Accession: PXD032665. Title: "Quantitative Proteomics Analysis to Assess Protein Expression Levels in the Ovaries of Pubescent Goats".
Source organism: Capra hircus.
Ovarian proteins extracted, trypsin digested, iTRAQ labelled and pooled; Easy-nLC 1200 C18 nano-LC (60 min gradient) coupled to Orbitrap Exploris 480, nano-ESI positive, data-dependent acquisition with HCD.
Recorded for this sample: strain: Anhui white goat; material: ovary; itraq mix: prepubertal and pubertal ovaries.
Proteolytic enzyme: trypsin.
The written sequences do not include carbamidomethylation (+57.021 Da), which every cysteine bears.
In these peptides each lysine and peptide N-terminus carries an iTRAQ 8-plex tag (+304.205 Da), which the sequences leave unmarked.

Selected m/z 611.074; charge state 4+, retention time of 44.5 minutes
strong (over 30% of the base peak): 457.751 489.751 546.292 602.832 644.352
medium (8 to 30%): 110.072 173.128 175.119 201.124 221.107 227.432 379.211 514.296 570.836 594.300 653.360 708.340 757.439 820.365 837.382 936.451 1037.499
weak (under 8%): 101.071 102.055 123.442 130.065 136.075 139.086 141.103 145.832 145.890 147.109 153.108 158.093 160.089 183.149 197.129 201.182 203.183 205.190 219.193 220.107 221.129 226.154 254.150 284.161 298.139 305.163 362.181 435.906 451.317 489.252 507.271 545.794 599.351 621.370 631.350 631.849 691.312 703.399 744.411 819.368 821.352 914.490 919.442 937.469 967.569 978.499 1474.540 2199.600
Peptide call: M[Oxidation]RPASDILTVTVENSQGFR [99%]
Mods: oxidation on M1; Calculated mass: 2440.2687 Da; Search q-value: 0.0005; Protein's organism: Capra hircus; Residues the ladder does not order: M1-D6, G17-F18
Marked peaks: 489.75 [b6(2+)], 546.29 [b7(2+)], 602.83 [b8(2+)], 644.35 [b9-18(2+)], 653.36 [b9(2+)], 837.38 [y7], 173.13 [int. TV-28], 708.34 [y6], 379.21 [y3], 594.30 [y5], 175.12 [y1], 936.45 [y8], 1037.50 [y9], 201.12 [int. TV], 820.37 [y7-17], 744.41 [b11-18(2+)], 102.06 [immonium E], 489.25 [y4-18], 819.37 [y7-18], 158.09 [y1-17], 691.31 [y6-17], 305.16 [y2-17], 507.27 [y4], 978.50 [b6], 362.18 [y3-17], 101.07 [immonium Q]